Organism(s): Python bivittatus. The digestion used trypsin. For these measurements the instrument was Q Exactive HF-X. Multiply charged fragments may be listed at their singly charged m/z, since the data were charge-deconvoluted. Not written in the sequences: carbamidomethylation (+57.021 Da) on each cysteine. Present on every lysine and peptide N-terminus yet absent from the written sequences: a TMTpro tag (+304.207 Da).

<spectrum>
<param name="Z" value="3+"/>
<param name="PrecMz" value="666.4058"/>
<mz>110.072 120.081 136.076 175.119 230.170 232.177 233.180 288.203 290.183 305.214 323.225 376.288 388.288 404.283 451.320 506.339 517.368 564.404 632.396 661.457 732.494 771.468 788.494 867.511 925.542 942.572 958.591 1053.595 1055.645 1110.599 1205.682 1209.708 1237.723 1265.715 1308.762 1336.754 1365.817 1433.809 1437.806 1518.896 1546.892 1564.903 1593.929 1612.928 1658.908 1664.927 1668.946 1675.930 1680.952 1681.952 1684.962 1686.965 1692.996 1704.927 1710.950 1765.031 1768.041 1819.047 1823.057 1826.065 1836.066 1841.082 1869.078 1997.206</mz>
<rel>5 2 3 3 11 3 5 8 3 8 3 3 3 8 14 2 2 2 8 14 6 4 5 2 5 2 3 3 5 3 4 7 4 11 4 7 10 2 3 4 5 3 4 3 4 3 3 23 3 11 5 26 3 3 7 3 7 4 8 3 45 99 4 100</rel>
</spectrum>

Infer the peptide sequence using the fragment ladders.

Precursor neutral mass is 1996.196 Da (m/z 666.4058, charge state 3+).

y series, read from the C-terminus, starting from water plus a proton (19.018):
y1 451.320: +432.302 = K(+304.21)
y2 564.404: +113.084 = L/I
y3 661.457: +97.053 = P
y4 732.494: +71.037 = A
y6 958.591: +226.097 = possibly E + P (order not shown)
y7 1055.645: +97.054 = P
y9 1209.708: +154.063 = possibly G + P (order not shown)
y10 1365.817: +156.109 = R
y12 1593.929: +228.112 = possibly D + L/I, or E + V, or M + P (order not shown)
Delta mass, final y ion to intact peptide (MH+): 403.27 = V with the terminal +304.21

Here is the b series, read from the N-terminus and starting from a proton (1.007):
b1 404.283: +403.276 = V with the terminal +304.21
b2 517.368: +113.085 = L/I
b3 632.396: +115.028 = D
b4 788.494: +156.098 = R
b6 942.572: +154.078 = possibly G + P (order not shown)
b? 1265.715: +323.143 = possibly H + W (order not shown)
b? 1336.754: +71.039 = A
b? 1433.809: +97.055 = P
b? 1546.892: +113.083 = L/I
Whole peptide (MH+, less water) minus the last b ion: 432.30 = K(+304.21)

Sequence with mass gaps: VLDR[154.078 Da]P[226.097 Da]APLK. I and L are not distinguished.

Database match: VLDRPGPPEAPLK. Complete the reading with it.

154.078 = PG (calculated 154.074)
226.097 = PE (calculated 226.095)
Its calculated mass is 1996.197 Da, and the precursor gives 1996.196.

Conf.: confident
Labelled peaks:
305.214	tag ion
376.288	a1
404.283	b1
451.320	y1
517.368	b2
564.404	y2
632.396	b3
661.457	y3
732.494	y4
771.468	b4-NH3
788.494	b4
925.542	b6-NH3
942.572	b6
958.591	y6
1055.645	y7
1209.708	y9
1237.723	a9
1265.715	b9
1308.762	a10
1336.754	b10
1365.817	y10
1433.809	b11
1518.896	a12
1546.892	b12
1593.929	y12
1997.206	precursor